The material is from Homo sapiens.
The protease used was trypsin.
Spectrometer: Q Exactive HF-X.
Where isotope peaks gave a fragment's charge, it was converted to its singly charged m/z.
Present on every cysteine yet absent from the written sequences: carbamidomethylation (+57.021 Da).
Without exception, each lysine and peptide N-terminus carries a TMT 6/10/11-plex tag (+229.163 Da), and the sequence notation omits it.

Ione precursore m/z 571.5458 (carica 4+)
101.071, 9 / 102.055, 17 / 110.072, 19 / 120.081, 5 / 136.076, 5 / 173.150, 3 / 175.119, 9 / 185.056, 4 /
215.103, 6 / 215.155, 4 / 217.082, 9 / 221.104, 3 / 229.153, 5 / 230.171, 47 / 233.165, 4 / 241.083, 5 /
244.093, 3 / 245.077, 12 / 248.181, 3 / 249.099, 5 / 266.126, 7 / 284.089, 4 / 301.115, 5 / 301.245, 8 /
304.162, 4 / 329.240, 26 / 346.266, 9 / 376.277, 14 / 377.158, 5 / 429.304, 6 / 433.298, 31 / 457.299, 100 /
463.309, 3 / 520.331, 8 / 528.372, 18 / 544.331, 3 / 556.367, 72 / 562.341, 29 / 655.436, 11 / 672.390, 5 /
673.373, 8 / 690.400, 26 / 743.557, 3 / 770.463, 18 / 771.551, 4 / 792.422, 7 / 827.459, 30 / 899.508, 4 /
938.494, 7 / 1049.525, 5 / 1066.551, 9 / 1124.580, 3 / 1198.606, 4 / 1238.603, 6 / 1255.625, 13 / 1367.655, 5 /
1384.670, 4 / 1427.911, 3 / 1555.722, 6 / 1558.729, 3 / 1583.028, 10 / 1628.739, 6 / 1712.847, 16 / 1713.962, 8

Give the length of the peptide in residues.
Its length is 16 residues.

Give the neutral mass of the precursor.
Mass (neutral) 2282.154 Da, computed as (m/z − 1.00728) × 4.

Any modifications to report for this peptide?
No, none.

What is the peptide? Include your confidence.
VQVVDEEGDQQHQEGK
Confidence: firm, 99%

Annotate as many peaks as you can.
{"376.277": "y1", "433.298": "y2", "562.341": "y3", "690.400": "y4", "827.459": "y5", "1198.606": "y8", "1255.625": "y9", "1384.670": "y10", "1628.739": "y12", "329.240": "b1", "457.299": "b2", "556.367": "b3", "655.436": "b4", "770.463": "b5", "899.508": "b6", "544.331": "y3-H2O", "672.390": "y4-H2O", "673.373": "y4-NH3", "938.494": "y6-NH3", "1066.551": "y7-NH3", "1238.603": "y9-NH3", "1367.655": "y10-NH3", "301.245": "a1", "429.304": "a2", "528.372": "a3", "215.103": "internal-VD", "217.082": "internal-DE-CO", "244.093": "internal-DQ", "245.077": "internal-DE", "266.126": "internal-QH", "301.115": "internal-GDQ", "101.071": "imm(Q)", "102.055": "imm(E)", "110.072": "imm(H)", "230.171": "whole tag"}